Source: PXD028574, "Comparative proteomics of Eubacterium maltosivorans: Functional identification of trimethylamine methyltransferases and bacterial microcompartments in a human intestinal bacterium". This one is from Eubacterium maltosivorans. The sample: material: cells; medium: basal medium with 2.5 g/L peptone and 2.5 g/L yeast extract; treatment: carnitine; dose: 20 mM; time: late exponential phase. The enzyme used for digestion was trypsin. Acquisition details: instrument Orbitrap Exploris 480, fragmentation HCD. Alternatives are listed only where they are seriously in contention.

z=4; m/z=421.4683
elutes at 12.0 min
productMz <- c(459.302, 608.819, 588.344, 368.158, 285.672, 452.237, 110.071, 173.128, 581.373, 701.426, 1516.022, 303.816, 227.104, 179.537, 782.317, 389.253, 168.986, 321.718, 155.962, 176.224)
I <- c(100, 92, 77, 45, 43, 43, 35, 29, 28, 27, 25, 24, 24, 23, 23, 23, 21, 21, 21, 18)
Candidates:
* VTEHPEGMTIEGVKR	fairly high
Modified residues: none
Calculated mass: 1681.8458 Da
Backbone bonds with an ion: 4 of 14
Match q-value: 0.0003
Taxon: Eubacterium maltosivorans
Observed mass: 1681.844 Da
Stretches of unproven order: V1-H4, P5-T9, G12-R15
Peak labels: 110.071 = imm H; 173.128 = a2; 227.104 = int. PE; 285.672 = y5-H2O++; 368.158 = int. TEH; 459.302 = y4; 588.344 = y5; 608.819 = y11++; 701.426 = y6